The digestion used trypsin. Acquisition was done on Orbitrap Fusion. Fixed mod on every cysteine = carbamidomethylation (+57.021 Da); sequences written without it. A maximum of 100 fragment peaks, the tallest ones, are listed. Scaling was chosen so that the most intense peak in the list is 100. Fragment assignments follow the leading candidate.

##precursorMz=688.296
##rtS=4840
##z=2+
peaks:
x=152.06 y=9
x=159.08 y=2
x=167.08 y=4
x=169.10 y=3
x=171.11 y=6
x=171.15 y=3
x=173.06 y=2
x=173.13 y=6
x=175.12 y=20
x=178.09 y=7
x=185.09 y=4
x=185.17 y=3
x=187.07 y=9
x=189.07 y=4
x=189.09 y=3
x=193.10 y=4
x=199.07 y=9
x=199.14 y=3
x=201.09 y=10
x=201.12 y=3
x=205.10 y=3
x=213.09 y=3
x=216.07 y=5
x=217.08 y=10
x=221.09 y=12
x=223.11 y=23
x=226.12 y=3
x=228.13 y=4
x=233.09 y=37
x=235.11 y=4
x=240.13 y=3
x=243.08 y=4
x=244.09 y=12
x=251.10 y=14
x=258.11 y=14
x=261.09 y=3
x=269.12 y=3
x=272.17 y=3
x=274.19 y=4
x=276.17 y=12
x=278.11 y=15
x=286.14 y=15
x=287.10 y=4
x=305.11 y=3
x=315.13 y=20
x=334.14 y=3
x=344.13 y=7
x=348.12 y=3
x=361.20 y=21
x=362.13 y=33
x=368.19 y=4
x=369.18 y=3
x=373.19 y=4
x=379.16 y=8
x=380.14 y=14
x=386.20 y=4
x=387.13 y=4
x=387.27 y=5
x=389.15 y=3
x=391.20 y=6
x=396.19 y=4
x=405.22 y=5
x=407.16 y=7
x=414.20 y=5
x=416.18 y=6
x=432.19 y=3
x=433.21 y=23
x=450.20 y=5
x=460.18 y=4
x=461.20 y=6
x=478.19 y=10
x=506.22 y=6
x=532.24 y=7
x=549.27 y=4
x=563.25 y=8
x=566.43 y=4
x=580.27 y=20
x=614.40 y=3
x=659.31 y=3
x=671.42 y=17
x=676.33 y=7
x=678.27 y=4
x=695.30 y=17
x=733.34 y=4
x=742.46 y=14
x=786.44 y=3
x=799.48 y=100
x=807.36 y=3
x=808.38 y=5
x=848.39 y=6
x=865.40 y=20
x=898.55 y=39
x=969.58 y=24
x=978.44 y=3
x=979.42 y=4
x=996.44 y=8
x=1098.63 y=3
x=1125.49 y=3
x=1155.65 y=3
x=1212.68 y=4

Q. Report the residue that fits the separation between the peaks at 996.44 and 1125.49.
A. The match is glutamate (E): gap 129.05, residue mass 129.04.

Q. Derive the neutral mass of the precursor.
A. The neutral mass is 1374.577 Da, from (m/z − 1.00728) × 2.

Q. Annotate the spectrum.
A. 305.11 is y(3), 580.27 is y(5), 695.30 is y(6), 808.38 is y(7), 865.40 is y(8), 996.44 is y(9), 1125.49 is y(10), 563.25 is y(10) 2+, 251.10 is b(2), 380.14 is b(3), 173.06 is y(2)-NH3, 287.10 is y(3)-H2O, 416.18 is y(4)-NH3, 678.27 is y(6)-NH3, 848.39 is y(8)-NH3, 978.44 is y(9)-H2O, 979.42 is y(9)-NH3, 233.09 is b(2)-H2O, 362.13 is b(3)-H2O, 223.11 is a(2), 286.14 is int. GLD, 348.12 is int. SEM, 391.20 is int. DFK, 506.22 is int. DFKD

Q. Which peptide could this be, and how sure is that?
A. YSEMGLDFKDGN 99%
Likely co-fragmented peptide: YGGEAVGAGNILVR, 2+, precursor 688.37. Ions: 175.12 is y(1), 221.09 is b(2), 274.19 is y(2), 278.11 is b(3), 387.27 is y(3), 407.16 is b(4), 478.19 is b(5), 614.40 is y(5), 671.42 is y(6), 742.46 is y(7), 799.48 is y(8), 898.55 is y(9), 969.58 is y(10), 1098.63 is y(11), 1155.65 is y(12)